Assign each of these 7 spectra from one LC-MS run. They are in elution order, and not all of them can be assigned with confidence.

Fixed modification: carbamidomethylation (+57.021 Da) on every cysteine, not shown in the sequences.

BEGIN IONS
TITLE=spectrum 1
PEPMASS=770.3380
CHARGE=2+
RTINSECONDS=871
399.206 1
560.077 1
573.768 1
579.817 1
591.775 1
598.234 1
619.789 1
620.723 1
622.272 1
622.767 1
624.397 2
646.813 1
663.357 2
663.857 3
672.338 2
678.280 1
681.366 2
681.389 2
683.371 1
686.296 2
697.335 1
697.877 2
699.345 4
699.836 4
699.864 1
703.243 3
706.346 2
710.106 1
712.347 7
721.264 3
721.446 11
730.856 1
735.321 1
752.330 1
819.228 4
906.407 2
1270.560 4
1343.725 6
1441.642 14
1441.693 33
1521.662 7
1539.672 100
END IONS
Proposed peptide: APQT(+79.97)SSS(+79.97)PPPVRR [0.30]; else APQTS(+79.97)SS(+79.97)PPPVRR [0.25]; else APQTSS(+79.97)S(+79.97)PPPVRR [0.20]; else APQT(+79.97)SS(+79.97)SPPPVRR [0.05]
The fragments leave the site open.
Interpreted peaks for the first candidate: 622.272: y10^2, 624.397: y5, 686.296: y11^2, 721.264: b7-98, 721.446: y6, 819.228: b7, 1539.672: prec

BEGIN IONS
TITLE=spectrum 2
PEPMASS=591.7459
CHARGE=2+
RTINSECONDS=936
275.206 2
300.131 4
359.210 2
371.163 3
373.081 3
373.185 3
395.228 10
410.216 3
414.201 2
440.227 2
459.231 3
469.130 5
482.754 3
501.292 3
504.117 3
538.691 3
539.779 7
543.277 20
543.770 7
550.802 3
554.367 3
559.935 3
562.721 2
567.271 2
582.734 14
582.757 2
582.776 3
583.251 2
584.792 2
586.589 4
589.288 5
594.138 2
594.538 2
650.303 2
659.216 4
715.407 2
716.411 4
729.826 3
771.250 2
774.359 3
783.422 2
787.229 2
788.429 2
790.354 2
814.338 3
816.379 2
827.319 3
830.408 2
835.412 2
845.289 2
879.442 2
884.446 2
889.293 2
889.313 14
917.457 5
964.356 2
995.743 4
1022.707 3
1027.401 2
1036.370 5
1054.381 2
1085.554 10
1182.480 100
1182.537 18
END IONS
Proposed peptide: RGSDY(+79.97)ETFK [0.90]
Interpreted peaks: 395.228: y3, 582.734: prec-18^2, 659.216: b5, 771.250: b6-17, 889.313: b7, 1036.370: b8, 1182.480: prec

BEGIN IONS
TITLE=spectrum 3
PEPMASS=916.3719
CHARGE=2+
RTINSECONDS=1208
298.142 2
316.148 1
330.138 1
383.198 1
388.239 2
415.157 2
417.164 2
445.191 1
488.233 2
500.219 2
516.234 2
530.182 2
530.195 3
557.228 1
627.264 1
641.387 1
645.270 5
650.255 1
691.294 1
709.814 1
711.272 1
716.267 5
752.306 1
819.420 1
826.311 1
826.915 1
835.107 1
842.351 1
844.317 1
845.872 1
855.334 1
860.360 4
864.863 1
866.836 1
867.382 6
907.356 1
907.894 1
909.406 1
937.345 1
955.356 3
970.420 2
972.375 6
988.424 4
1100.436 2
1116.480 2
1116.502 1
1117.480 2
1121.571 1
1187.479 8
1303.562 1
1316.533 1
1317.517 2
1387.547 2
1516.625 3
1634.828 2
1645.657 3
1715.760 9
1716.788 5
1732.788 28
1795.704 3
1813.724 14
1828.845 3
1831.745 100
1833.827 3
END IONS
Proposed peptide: VSEEAESQQQWDTS(+79.97)K [0.60]; else VSEEAESQQQWDT(+79.97)SK [0.35]
The fragments leave the site open.
Interpreted peaks for the first candidate: 298.142: b3-18, 316.148: b3, 415.157: y3, 445.191: b4, 488.233: a5, 516.234: b5, 530.182: y4, 627.264: b6-18, 645.270: b6, 650.255: y10-17^2, 709.814: y12-98^2, 716.267: y5, 826.311: y6-18, 842.351: b8-18, 844.317: y6, 860.360: b8, 866.836: y14^2, 867.382: prec-98^2, 907.356: prec-18^2, 955.356: y7-17, 970.420: b9-18, 972.375: y7, 988.424: b9, 1100.436: y8, 1116.480: b10, 1117.480: b10 isotope, 1187.479: y9, 1316.533: y10, 1387.547: y11, 1645.657: y13

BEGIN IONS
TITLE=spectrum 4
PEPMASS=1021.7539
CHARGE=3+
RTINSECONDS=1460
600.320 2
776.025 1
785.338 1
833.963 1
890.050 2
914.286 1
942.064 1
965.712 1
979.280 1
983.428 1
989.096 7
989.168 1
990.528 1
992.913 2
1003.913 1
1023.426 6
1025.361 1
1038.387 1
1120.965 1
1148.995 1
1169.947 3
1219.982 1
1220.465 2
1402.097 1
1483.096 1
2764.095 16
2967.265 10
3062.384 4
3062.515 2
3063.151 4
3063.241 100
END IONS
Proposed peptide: unidentified

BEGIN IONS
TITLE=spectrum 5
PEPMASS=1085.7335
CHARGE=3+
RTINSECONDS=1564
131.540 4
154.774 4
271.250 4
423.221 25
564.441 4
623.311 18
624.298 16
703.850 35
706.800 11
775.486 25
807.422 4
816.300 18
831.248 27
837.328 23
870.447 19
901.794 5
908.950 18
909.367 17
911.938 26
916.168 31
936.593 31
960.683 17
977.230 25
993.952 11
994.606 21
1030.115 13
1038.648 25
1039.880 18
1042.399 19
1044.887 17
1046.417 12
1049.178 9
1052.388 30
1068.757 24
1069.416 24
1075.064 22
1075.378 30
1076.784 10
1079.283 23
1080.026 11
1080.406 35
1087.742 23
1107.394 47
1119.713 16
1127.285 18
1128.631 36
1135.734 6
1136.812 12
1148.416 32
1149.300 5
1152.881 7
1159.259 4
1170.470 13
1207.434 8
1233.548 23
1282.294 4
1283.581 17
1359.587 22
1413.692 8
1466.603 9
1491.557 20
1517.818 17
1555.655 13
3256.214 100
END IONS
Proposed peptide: EGQEENETCS(+79.97)GGNENQELQDGCSEAFEK [0.55]; else EGQEENET(+79.97)CSGGNENQELQDGCSEAFEK [0.35]
The fragments leave the site open.
Interpreted peaks for the first candidate: 423.221: y3, 623.311: y5, 706.800: y12^2, 816.300: b7, 909.367: y8-18, 1042.399: y9, 1170.470: y10, 1283.581: y11

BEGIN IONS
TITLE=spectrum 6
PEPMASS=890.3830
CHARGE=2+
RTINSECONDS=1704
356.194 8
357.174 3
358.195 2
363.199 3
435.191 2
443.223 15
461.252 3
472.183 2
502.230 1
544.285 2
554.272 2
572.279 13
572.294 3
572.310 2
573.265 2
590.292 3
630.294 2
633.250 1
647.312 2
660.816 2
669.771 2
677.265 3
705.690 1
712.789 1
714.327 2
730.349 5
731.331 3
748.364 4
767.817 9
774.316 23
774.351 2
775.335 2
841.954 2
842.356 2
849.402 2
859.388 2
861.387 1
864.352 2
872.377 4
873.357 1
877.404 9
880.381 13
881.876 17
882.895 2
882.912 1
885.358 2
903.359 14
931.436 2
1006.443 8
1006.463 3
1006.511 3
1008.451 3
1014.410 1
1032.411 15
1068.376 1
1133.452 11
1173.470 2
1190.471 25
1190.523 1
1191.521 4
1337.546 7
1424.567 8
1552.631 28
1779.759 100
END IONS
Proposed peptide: NLQSFGTEEPAY(+79.97)STR [0.99]
Interpreted peaks: 356.194: b3, 363.199: y3, 443.223: b4, 572.279: b5-18, 573.265: b5-17, 590.292: b5, 630.294: b6-17, 647.312: b6, 677.265: y5, 712.789: y12^2, 730.349: b7-18, 731.331: b7-17, 748.364: b7, 767.817: y13-18^2, 774.316: y6, 859.388: b8-18, 877.404: b8, 881.876: prec-17^2, 885.358: y7-18, 903.359: y7, 1006.443: b9, 1032.411: y8, 1133.452: y9, 1190.471: y10, 1337.546: y11, 1424.567: y12, 1552.631: y13, 1779.759: prec

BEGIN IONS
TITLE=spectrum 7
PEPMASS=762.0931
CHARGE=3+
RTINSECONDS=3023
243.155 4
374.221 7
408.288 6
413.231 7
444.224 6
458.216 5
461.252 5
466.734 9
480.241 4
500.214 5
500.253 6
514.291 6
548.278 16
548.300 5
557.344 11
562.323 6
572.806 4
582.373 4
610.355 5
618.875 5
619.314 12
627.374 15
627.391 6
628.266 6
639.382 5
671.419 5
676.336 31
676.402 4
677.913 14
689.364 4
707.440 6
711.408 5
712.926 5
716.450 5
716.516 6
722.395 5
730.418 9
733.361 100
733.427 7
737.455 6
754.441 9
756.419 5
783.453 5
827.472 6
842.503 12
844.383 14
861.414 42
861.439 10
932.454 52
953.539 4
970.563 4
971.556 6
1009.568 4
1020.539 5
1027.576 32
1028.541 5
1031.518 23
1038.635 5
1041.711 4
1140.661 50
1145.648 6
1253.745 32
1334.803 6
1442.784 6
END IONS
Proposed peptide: (+42.01)-STLLENIFAIINLFKQYSK [0.60]
Interpreted peaks: 514.291: y8^2, 562.323: y9-17^2, 627.374: y10^2, 1009.568: y8-18, 1027.576: y8, 1140.661: y9, 1253.745: y10

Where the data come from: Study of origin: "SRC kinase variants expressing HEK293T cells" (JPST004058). The sample originates from Homo sapiens. Lysate digested with EasyPep Mini kit; phosphopeptides enriched with High-Select TiO2 kit; LC-MS/MS. Proteins were digested with trypsin.